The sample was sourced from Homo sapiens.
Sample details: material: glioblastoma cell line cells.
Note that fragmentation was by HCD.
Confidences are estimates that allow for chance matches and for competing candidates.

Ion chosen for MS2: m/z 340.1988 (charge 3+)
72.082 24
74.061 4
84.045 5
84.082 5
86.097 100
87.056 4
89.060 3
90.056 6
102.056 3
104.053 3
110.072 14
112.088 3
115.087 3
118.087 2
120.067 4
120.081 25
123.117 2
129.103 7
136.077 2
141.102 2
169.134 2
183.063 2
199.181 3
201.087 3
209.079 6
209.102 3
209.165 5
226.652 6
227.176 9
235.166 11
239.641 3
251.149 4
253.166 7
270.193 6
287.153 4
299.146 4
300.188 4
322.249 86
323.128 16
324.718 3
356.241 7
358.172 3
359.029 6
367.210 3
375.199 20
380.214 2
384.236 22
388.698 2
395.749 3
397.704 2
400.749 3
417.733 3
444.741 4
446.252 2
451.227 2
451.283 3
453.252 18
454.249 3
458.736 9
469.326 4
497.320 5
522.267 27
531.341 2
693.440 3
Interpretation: IRNLFREA
Confidence in the match: 99%
Elemental formula: C45H75N15O12; Calculated mass: 1017.5720 Da; Matched intensity: 49%; Cleavages seen: 7 of 7; Source protein: ATP-dependent zinc metalloprotease YME1L1 (YME1L1, Q96TA2); Position in protein: 420-427; Organism: Homo sapiens
Peak assignments: 90.06 y1, 375.20 y3, 522.27 y4, 453.25 y7^2, 270.19 b2, 384.24 b3, 497.32 b4, 400.75 b6^2, 201.09 y2-H2O, 358.17 y3-NH3, 444.74 y7-NH3^2, 253.17 b2-NH3, 367.21 b3-NH3, 356.24 a3, 469.33 a4, 84.05 immonium E-H2O, 86.10 immonium L/I, 87.06 immonium N, 102.06 immonium E, 112.09 immonium R-NH3, 120.08 immonium F